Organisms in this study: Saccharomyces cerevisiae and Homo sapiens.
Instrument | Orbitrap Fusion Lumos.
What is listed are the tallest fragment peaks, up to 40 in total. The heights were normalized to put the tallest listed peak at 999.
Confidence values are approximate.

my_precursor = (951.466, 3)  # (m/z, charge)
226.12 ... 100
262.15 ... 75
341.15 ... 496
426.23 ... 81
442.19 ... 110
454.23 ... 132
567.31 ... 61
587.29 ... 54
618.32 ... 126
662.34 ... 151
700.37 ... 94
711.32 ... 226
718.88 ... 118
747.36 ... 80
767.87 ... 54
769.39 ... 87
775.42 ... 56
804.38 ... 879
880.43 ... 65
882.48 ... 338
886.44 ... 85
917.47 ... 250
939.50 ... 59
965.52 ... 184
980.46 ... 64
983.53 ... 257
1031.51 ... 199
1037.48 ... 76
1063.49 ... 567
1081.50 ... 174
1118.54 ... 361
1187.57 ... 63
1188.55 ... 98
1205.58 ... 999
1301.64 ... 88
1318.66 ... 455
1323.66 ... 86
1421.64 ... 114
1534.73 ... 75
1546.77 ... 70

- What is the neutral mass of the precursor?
  Evaluating 3 × (m/z − 1.00728) gives 2851.376 Da.

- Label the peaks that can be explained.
  262.15: y2; 618.32: y5; 747.36: y6; 804.38: y7; 917.47: y8; 1031.51: y9; 1118.54: y10; 1205.58: y11; 1318.66: y12; 1546.77: y14; 886.44: y16^2+; 587.29: b5; 700.37: b6; 980.46: b8; 1081.50: b9; 1421.64: b12; 711.32: b12^2+; 1534.73: b13; 767.87: b13^2+; 1187.57: y11-H2O; 1188.55: y11-NH3; 1301.64: y12-NH3; 769.39: b7-H3PO4; 882.48: b8-H3PO4; 983.53: b9-H3PO4; 1063.49: b9-H2O; 1323.66: b12-H3PO4; 662.34: b12-H3PO4^2+; 718.88: b13-H3PO4^2+; 775.42: b14-H3PO4^2+; 226.12: PQ internal; 341.15: PQD internal; 442.19: TPQD internal; 454.23: PQDI internal; 567.31: PQDII internal

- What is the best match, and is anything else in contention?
  TNTNRLS[+79.9663]ITPQDIISSNIGENELSR (confidence 0.95)

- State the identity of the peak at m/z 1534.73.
  The signal at m/z 1534.73 corresponds to b13, namely the first 13 residues (TNTNRLSITPQDI), charge 1+.

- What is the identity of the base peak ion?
  The ion y11 gives the peak at m/z 1205.58; it corresponds to the last 11 residues (SSNIGENELSR), charge 1+.

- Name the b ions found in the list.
  b5, b6, b8, b9, b12 and b13.